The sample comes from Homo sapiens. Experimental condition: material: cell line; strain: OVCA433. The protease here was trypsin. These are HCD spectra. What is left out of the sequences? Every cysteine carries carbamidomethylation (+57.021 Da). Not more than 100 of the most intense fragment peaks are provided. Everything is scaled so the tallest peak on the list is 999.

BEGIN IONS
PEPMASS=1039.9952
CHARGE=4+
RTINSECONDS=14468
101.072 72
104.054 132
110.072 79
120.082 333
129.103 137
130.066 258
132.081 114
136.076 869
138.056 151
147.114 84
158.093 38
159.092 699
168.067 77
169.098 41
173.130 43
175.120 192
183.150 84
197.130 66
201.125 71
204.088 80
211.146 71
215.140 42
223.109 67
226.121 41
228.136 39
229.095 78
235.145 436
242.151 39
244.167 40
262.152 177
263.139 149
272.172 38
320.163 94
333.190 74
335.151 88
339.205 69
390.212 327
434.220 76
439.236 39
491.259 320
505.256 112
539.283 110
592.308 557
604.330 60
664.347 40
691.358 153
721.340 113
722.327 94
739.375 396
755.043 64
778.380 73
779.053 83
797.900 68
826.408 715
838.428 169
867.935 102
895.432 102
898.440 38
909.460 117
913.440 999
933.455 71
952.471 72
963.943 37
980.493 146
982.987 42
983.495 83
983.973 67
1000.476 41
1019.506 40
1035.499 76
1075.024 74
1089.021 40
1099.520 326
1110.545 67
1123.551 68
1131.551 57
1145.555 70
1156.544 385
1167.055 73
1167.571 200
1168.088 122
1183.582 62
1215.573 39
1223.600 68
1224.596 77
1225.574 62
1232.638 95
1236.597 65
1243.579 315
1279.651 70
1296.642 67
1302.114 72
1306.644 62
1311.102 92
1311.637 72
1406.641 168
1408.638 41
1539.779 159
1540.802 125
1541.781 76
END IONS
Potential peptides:
1. YVGFGNTPPPQKKEDDFLNNAMSSLYSGWSSFTTGASR (confident)
Modifications: none | Monoisotopic mass: 4155.9273 Da | Precursor error: +5.9 ppm | Cleavages seen: 19 of 37 | Protein's organism: Homo sapiens
Assigned peaks: 101.072 -> imm. Q; 104.054 -> imm. M; 120.082 -> imm. F; 136.076 -> imm. Y; 158.093 -> y1-NH3; 159.092 -> imm. W; 173.130 -> int(SL-CO); 175.120 -> y1; 201.125 -> int(SL); 226.121 -> int(PQ); 228.136 -> int(LN); 229.095 -> int(NN); 235.145 -> a2; 262.152 -> y2; 263.139 -> b2; 320.163 -> b3; 333.190 -> y3; 390.212 -> y4; 491.259 -> y5; 592.308 -> y6; 721.340 -> b7-H2O; 722.327 -> b7-NH3; 739.375 -> y7; 778.380 -> b21+++; 826.408 -> y8; 895.432 -> y9-H2O; 913.440 -> y9; 933.455 -> b9; 1000.476 -> y27+++; 1035.499 -> prec-H2O++++; 1099.520 -> y10; 1131.551 -> b20++; 1156.544 -> y11; 1167.055 -> b21++; 1223.600 -> b22-H2O++; 1225.574 -> y12-H2O; 1243.579 -> y12; 1311.102 -> b24-NH3++; 1406.641 -> y13